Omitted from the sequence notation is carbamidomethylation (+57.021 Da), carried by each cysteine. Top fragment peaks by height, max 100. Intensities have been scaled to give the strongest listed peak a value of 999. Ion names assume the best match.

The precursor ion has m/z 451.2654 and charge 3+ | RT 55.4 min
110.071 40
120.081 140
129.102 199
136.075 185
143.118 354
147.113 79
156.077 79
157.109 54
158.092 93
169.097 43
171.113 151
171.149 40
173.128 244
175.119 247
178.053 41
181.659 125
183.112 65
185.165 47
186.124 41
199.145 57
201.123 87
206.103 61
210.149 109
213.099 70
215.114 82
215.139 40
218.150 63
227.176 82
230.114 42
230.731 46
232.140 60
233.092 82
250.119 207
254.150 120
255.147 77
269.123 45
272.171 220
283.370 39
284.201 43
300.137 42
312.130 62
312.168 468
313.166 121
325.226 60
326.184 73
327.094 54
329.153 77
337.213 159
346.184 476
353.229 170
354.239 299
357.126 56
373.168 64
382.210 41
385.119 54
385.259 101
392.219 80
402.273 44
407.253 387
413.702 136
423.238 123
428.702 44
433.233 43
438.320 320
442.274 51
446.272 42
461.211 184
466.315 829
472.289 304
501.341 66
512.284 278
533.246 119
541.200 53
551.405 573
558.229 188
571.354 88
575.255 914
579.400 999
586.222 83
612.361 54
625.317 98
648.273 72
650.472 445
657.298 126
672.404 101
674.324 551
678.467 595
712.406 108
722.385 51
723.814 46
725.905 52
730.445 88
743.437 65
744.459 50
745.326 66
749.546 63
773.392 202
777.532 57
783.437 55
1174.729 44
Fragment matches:
y1: 175.12
y2: 232.14
y3: 346.18
y4: 461.21
y5: 575.26
y6: 674.32
y7: 773.39
b3: 353.23
b4: 466.32
b5: 579.40
b6: 678.47
b7: 777.53
y1-H2O: 157.11
y1-NH3: 158.09
y2-NH3: 215.11
y5-NH3: 558.23
y6-NH3: 657.30
a4: 438.32
a5: 551.41
a6: 650.47
a7: 749.55
Matches:
1. RPVIIVVNDNGR [firm]
Chemical formula: C58H102N20O17
Calculated monoisotopic mass: 1350.7732 Da
Precursor error: +0.9 ppm
Matched intensity: 48%
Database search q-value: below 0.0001
Protein: 1-deoxy-D-xylulose-5-phosphate synthase (dxs, P9WNS3)
Residues: 164-175
Taxon: Mycobacterium tuberculosis
Observed mass: 1350.774 Da

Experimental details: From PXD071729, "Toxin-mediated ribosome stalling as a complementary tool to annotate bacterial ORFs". The origin of the sample is Mycobacterium tuberculosis H37Rv. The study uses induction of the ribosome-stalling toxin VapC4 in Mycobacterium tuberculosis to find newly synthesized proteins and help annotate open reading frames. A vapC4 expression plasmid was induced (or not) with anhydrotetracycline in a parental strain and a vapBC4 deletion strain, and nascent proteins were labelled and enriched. Protease: trypsin. The instrument used was Orbitrap Eclipse.